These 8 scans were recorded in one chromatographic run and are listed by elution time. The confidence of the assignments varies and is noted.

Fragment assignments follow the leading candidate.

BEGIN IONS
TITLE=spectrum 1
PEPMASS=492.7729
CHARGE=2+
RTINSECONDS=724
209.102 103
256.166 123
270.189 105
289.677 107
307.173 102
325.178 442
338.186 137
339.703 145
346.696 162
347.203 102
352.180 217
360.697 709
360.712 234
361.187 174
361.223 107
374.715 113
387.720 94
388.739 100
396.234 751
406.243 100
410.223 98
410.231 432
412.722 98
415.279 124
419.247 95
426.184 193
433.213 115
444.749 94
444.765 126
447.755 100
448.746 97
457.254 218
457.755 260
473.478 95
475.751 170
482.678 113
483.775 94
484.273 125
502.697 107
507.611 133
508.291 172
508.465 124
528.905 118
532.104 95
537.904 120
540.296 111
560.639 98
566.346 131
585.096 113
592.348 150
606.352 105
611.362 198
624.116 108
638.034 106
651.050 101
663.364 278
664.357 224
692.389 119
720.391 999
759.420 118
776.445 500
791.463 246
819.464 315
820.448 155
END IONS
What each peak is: 720.391 = b6; 360.697 = b6²⁺; 776.445 = y6; 410.231 = b7²⁺; 819.464 = b7; 663.364 = y5; 791.463 = a7; 457.254 = y7²⁺; 352.180 = b6-NH3²⁺; 361.187 = y3-H2O; 759.420 = y6-NH3; 606.352 = b5; 209.102 = b2; 448.746 = y7-NH3²⁺; 483.775 = precursor-H2O²⁺
Peptide matches:
1. AHLRQNVF (prob. 95%)

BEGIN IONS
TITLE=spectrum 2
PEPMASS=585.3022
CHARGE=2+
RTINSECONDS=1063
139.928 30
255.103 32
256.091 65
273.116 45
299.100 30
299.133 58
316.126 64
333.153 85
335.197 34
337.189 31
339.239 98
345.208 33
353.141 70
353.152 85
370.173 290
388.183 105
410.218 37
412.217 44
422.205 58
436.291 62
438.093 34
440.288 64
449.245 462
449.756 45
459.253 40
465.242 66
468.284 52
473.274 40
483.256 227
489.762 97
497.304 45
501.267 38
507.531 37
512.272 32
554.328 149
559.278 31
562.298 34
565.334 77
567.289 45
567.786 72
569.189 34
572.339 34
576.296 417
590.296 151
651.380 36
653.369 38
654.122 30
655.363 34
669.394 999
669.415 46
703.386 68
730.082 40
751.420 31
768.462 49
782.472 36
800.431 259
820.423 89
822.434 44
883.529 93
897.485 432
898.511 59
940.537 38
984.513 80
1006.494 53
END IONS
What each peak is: 449.245 = y7²⁺; 897.485 = y7; 576.296 = precursor-H2O²⁺; 370.173 = b4; 800.431 = y6; 590.296 = y4; 339.239 = internal-PLK; 820.423 = b8-NH3; 333.153 = y2; 984.513 = y8; 565.334 = internal-PPLKE; 353.141 = b4-NH3; 703.386 = y5; 256.091 = b3-NH3; 316.126 = y2-NH3; 436.291 = internal-PPLK; 1006.494 = b9-NH3; 468.284 = internal-PLKE; 273.116 = b3; 410.218 = b8-H2O²⁺; 562.298 = b6-H2O; 512.272 = b9²⁺
Peptide matches:
1. QGSPPLKEWQ (prob. 99%)

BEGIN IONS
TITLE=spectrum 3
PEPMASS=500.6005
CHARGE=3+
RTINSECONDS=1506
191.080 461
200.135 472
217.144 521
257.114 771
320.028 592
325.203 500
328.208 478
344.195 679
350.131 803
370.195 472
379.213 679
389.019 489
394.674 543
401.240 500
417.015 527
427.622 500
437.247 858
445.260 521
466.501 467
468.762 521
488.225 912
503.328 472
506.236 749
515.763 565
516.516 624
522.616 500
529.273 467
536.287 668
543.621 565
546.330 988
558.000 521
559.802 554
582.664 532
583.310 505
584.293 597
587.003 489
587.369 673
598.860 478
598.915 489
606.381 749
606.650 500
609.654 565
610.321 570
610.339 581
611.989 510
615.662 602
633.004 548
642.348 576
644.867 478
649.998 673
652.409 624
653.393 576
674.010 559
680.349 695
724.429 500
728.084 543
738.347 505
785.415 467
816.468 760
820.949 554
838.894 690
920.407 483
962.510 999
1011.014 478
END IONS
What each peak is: none
Peptide matches: unidentified

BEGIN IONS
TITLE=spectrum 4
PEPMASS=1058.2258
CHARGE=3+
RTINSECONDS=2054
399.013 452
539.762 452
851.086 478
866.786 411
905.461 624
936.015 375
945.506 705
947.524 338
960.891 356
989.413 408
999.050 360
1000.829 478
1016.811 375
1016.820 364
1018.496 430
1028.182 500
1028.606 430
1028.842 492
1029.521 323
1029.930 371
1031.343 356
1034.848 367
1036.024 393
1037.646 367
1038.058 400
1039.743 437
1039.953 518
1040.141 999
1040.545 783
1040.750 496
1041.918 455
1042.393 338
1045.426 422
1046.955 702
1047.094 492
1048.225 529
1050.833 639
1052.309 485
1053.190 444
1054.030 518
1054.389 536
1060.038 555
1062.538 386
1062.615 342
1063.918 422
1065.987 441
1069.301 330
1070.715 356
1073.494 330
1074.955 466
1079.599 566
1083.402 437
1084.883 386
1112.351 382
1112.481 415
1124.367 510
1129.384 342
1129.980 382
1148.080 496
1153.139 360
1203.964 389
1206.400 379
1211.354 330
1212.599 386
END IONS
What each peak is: none
Peptide matches: unidentified

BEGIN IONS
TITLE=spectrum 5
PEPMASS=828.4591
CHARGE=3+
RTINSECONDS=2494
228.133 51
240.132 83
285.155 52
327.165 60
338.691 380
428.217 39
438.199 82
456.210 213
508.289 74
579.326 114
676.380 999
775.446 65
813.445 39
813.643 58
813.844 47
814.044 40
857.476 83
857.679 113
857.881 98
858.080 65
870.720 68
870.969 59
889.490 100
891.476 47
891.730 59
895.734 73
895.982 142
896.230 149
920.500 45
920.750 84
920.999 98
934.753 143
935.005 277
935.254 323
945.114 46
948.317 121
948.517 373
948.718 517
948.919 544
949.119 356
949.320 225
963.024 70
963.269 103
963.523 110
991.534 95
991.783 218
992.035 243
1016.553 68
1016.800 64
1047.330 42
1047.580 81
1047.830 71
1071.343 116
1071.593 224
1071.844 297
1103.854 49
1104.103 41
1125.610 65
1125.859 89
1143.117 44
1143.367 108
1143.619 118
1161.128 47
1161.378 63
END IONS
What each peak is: none
Peptide matches: no confident match

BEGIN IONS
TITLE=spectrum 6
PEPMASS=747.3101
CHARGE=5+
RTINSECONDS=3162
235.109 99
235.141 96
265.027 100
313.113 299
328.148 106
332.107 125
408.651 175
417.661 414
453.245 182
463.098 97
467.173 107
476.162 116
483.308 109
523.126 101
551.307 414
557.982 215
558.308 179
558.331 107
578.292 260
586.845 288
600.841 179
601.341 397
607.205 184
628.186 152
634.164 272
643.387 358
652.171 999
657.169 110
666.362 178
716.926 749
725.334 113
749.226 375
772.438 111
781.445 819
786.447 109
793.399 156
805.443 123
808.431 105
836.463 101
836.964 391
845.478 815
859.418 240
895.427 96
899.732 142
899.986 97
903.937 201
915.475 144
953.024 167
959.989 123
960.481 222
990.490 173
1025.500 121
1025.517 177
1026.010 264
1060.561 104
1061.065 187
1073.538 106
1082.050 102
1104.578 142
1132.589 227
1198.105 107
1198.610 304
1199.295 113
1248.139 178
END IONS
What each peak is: none
Peptide matches: unassigned

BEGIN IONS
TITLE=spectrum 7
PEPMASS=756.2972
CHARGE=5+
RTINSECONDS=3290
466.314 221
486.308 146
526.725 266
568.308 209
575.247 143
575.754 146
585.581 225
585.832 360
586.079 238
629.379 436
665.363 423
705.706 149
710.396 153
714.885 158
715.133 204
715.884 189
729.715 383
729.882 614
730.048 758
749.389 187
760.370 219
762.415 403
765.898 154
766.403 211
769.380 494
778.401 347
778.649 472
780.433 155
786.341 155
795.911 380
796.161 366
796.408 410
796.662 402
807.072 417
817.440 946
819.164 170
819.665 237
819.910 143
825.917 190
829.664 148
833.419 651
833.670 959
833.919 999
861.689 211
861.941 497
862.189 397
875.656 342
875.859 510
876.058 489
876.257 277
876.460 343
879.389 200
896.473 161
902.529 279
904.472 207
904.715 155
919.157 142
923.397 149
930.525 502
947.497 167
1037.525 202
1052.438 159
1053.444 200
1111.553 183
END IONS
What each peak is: none
Peptide matches: no peptide assigned

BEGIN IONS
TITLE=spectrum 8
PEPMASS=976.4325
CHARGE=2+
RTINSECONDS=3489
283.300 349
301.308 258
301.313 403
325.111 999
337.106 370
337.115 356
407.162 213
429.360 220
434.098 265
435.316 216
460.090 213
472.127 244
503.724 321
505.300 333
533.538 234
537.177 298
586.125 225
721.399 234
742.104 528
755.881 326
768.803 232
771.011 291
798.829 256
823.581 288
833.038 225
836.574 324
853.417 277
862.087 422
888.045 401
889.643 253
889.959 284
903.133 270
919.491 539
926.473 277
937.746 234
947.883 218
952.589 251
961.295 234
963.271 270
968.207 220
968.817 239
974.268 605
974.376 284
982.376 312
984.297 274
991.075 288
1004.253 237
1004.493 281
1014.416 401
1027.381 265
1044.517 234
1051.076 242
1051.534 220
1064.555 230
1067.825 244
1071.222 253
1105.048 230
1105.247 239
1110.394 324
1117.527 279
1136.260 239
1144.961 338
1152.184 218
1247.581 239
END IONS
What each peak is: none
Peptide matches: unidentified

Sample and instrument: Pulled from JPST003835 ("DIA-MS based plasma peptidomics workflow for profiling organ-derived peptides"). Sample from Mus musculus. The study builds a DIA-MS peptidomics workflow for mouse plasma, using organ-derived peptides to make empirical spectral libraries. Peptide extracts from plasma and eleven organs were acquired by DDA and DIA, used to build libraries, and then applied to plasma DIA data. Sample details: material: kidney; extract: endogenous peptide extract. The peptides were analyzed without enzymatic digestion. Source instrument: timsTOF HT.